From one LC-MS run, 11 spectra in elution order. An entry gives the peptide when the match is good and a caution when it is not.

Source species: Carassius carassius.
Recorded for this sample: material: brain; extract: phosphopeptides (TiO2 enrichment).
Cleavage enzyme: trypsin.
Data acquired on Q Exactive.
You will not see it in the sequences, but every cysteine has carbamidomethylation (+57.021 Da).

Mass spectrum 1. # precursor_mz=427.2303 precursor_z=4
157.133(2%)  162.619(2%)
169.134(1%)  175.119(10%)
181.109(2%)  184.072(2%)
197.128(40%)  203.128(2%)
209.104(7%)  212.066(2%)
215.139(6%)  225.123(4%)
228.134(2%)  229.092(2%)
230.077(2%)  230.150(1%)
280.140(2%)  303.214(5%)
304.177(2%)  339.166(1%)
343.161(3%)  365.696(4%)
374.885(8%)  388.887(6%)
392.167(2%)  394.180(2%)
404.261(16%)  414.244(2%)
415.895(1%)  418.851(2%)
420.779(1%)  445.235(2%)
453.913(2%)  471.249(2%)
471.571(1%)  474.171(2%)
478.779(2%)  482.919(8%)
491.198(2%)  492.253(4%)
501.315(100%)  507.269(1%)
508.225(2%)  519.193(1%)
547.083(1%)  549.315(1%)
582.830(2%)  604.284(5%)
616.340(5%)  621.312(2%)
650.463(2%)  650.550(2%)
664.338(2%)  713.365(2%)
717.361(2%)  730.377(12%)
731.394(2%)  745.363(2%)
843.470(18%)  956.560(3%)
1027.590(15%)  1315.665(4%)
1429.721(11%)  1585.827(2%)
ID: EINNAHAILNDPTKR
Match confidence: near certain
Ions assigned:
175.119: y1
303.214: y2
404.261: y3
501.315: y4
616.340: y5
730.377: y6
365.696: y6++
843.470: y7
956.560: y8
478.779: y8++
1027.590: y9
582.830: y10++
388.887: y10+++
713.365: y6-NH3
225.123: b2-H2O
339.166: b3-H2O
215.139: a2
181.109: internal AH-CO
209.104: internal AH
228.134: internal IN
229.092: internal NN
230.077: internal ND
230.150: internal TK
280.140: internal AHA
343.161: internal LND

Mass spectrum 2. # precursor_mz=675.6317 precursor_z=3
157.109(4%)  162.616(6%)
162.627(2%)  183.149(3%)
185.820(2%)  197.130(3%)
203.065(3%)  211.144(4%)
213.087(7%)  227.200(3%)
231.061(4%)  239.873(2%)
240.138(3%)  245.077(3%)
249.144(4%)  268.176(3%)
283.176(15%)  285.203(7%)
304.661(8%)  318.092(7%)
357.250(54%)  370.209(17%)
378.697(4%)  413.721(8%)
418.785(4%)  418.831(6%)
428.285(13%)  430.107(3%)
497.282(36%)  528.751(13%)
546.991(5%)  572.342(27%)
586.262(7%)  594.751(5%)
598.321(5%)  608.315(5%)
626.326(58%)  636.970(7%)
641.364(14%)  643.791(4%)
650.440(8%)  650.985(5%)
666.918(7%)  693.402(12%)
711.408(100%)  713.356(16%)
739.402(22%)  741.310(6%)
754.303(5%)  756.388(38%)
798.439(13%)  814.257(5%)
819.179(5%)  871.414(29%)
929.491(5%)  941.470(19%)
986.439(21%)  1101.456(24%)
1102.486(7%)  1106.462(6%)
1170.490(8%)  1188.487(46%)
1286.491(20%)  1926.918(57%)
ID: RKPDEISDDDDS(+79.97)GSAPLK
Match confidence: near certain
Ions assigned:
357.250: y3
428.285: y4
572.342: y6
1286.491: y12
285.203: b2
497.282: b4
249.144: b4++
626.326: b5
739.402: b6
370.209: b6++
413.721: b7++
941.470: b8
528.751: b9++
586.262: b10++
643.791: b11++
641.364: y7-H3PO4
756.388: y8-H3PO4
378.697: y8-H3PO4++
871.414: y9-H3PO4
986.439: y10-H3PO4
1101.456: y11-H3PO4
1188.487: y12-H3PO4
594.751: y12-H3PO4++
268.176: b2-NH3
240.138: b4-H2O++
608.315: b5-H2O
304.661: b5-H2O++
183.149: internal PL-CO
203.065: internal SD
211.144: internal PL
213.087: internal PD
231.061: internal DD
245.077: internal DE
318.092: internal SDD

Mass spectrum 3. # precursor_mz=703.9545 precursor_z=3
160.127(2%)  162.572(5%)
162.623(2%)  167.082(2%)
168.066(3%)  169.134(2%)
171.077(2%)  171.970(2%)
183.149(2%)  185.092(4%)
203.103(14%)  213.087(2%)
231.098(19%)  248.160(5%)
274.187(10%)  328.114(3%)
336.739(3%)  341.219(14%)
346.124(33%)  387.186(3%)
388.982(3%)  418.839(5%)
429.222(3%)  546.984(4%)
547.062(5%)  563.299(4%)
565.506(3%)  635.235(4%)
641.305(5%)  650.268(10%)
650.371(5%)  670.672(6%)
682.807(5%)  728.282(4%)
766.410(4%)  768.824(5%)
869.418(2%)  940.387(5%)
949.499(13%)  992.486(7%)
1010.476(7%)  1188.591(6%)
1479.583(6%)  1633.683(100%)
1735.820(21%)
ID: TEDMPGDCGHAFNDESVTK
Match confidence: very likely
Ions assigned:
248.160: y2
563.299: y5
1010.476: y9
682.807: y12++
768.824: y14++
1633.683: y15
940.387: y17++
231.098: b2
346.124: b3
213.087: b2-H2O
328.114: b3-H2O
203.103: a2

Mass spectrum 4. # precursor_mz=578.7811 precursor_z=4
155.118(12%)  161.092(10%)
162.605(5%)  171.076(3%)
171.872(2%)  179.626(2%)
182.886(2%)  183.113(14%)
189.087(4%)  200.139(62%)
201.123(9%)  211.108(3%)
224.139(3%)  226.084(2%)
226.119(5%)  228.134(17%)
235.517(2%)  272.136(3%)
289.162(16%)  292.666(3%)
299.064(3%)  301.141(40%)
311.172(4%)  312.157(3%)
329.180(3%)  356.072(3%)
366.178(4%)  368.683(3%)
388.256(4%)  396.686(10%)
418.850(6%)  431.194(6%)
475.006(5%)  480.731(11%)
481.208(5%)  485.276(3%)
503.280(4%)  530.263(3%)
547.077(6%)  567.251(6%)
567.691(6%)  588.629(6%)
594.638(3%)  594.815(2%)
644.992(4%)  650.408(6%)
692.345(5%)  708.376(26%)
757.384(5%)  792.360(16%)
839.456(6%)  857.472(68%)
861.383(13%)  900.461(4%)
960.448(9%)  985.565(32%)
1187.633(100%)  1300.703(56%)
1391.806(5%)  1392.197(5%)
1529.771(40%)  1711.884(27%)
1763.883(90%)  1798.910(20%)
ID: NLTSSS(+79.97)LNDISDKPEKDQLK
Match confidence: toss-up
Competing matches: NLTSS(+79.97)SLNDISDKPEKDQLK [long shot]; NLTS(+79.97)SSLNDISDKPEKDQLK [long shot]
The doubt is over which residue is modified.
Ions assigned for the first candidate:
388.256: y3
503.280: y4
857.472: y7
985.565: y8
1187.633: y10
1300.703: y11
708.376: y12++
1529.771: y13
228.134: b2
329.180: b3
485.276: y4-H2O
839.456: y7-H2O
1711.884: y15-H3PO4
1798.910: y16-H3PO4
211.108: b2-NH3
311.172: b3-H2O
312.157: b3-NH3
200.139: a2
161.092: internal TS-CO
171.076: internal TS-H2O
183.113: internal IS-H2O
189.087: internal TS
201.123: internal IS

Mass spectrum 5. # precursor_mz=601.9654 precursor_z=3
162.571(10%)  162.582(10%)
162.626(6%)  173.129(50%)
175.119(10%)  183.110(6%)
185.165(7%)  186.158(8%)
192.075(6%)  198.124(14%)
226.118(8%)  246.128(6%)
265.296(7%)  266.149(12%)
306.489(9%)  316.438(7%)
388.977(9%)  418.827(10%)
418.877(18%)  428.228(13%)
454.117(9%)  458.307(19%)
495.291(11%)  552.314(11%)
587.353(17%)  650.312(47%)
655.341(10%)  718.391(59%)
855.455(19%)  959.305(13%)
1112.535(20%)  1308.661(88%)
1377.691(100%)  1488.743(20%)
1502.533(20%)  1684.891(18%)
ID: SIKS(+79.97)PVQEHMEALVR
Match confidence: toss-up
Competing matches: S(+79.97)IKSPVQEHMEALVR [toss-up]
The doubt is over which residue is modified.
Ions assigned for the first candidate:
175.119: y1
458.307: y4
587.353: y5
718.391: y6
855.455: y7
428.228: y7++
1112.535: y9
1308.661: y11
1377.691: y12-H3PO4
183.110: b2-H2O
495.291: b5-H3PO4
173.129: a2

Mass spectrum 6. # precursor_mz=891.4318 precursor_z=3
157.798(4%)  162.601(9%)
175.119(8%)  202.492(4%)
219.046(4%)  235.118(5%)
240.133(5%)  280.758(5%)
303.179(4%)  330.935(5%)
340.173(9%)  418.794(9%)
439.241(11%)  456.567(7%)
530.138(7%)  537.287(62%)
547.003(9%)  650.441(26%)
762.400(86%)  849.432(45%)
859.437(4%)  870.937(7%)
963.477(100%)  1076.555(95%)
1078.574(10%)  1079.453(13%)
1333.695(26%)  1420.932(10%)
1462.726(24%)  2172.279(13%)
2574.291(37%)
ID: RNS(+79.97)VGSLDSTIEGSIINSPQPHQR
Match confidence: likely
Competing matches: RNSVGS(+79.97)LDSTIEGSIINSPQPHQR [long shot]
The doubt is over which residue is modified.
Ions assigned for the first candidate:
175.119: y1
303.179: y2
537.287: y4
762.400: y6
849.432: y7
963.477: y8
1076.555: y9
1333.695: y12
1462.726: y13
340.173: b3-H3PO4
439.241: b4-H3PO4
1079.453: b10-H2O
235.118: internal PH

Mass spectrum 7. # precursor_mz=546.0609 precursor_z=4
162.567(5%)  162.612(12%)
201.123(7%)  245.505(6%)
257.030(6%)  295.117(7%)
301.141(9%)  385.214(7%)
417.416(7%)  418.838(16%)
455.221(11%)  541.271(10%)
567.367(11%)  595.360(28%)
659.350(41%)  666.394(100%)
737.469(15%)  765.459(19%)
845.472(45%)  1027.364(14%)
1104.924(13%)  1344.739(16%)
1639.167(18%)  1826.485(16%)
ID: DRLPLAVVGSNTIIEVNDKK
Match confidence: very likely
Ions assigned:
845.472: y7
659.350: y12++
385.214: b3
595.360: b5
666.394: b6
765.459: b7
737.469: a7

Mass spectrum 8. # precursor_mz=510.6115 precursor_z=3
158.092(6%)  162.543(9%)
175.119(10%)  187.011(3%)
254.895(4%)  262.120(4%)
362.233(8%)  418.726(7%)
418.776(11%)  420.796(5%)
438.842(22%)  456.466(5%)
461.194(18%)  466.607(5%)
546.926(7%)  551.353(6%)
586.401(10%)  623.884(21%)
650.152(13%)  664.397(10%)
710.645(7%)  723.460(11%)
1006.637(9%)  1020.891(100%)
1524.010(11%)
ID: NAS(+79.97)IDILHAIVKR
Match confidence: very likely
Ions assigned:
175.119: y1
586.401: y5
723.460: y6
362.233: y6++
418.776: y7++
623.884: y11-H3PO4++
158.092: a2

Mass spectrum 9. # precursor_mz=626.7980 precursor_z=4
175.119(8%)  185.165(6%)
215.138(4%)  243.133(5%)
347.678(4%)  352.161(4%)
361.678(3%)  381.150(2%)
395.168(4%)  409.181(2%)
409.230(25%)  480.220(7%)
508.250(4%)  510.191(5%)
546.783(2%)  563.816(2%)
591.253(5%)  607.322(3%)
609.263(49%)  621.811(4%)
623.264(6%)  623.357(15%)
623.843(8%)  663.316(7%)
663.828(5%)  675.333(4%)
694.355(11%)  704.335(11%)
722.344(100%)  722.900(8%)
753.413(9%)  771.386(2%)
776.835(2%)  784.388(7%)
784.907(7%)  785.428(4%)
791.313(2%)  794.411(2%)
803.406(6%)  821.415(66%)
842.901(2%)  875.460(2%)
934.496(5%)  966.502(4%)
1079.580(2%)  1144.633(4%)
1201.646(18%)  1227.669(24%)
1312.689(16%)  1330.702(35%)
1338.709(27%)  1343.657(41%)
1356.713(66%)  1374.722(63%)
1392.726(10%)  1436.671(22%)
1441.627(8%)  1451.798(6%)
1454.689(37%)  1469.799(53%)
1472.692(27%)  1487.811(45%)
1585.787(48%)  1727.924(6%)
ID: VDHGAEIVIETLRLS(+79.97)GGTS(+79.97)PHR
Match confidence: likely
Competing matches: VDHGAEIVIET(+79.97)LRLSGGTS(+79.97)PHR [long shot]; VDHGAEIVIETLRLSGGT(+79.97)S(+79.97)PHR [long shot]; VDHGAEIVIETLRLS(+79.97)GGT(+79.97)SPHR [long shot]
The doubt is over which residue is modified.
Ions assigned for the first candidate:
175.119: y1
409.230: y3
791.313: y7
1441.627: y12
352.161: b3
409.181: b4
480.220: b5
609.263: b6
722.344: b7
361.678: b7++
821.415: b8
934.496: b9
621.811: y11-H3PO4++
1343.657: y12-H3PO4
1472.692: y13-H3PO4
776.835: y13-H2O++
1585.787: y14-H3PO4
591.253: b6-H2O
704.335: b7-H2O
803.406: b8-H2O
694.355: a7
215.138: internal TL
243.133: internal EI
381.150: internal DHGA
395.168: internal HGAE

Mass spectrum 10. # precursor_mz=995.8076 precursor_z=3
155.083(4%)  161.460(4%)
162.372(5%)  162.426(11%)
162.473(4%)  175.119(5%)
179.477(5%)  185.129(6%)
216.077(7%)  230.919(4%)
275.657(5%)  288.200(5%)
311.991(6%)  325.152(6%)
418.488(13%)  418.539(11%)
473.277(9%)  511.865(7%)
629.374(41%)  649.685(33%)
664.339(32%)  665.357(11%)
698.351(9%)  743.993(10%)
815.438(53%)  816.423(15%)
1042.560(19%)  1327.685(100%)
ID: ALEEALNLHS(+79.97)PSSTQPGMNLGEGVANLR
Match confidence: toss-up
Competing matches: ALEEALNLHSPS(+79.97)STQPGMNLGEGVANLR [long shot]; ALEEALNLHSPSS(+79.97)TQPGMNLGEGVANLR [long shot]
The doubt is over which residue is modified.
Ions assigned for the first candidate:
175.119: y1
288.200: y2
473.277: y4
629.374: y6
815.438: y8
1042.560: y10
1327.685: y13
664.339: y13++
185.129: b2
155.083: internal PG

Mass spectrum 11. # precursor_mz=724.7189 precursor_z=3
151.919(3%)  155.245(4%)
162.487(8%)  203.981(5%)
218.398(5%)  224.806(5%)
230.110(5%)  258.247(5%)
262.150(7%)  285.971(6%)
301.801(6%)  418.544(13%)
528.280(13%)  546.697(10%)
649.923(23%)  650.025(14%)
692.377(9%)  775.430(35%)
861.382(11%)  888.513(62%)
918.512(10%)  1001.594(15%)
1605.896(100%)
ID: KASS(+79.97)LPPTTAHILSALLESR
Match confidence: long shot
Competing matches: KAS(+79.97)SLPPTTAHILSALLESR [long shot]; KASSLPPTT(+79.97)AHILSALLESR [long shot]; KASSLPPT(+79.97)TAHILSALLESR [long shot]
The doubt is over which residue is modified.
Ions assigned for the first candidate:
262.150: y2
775.430: y7
888.513: y8
1001.594: y9
1605.896: y15